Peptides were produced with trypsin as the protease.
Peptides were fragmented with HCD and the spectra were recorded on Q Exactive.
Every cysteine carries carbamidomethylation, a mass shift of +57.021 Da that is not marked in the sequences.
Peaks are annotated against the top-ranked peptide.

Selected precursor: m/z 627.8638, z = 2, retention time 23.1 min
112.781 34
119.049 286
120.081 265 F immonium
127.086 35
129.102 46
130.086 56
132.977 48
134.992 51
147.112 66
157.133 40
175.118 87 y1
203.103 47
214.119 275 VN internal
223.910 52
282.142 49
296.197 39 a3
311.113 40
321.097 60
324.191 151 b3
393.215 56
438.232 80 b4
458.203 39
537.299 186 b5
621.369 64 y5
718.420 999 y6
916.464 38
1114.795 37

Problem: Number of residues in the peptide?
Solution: It contains 11 residues.

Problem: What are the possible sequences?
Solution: (-17.03)-QLVNVPSFLVR
Assignment confidence: confident, 99%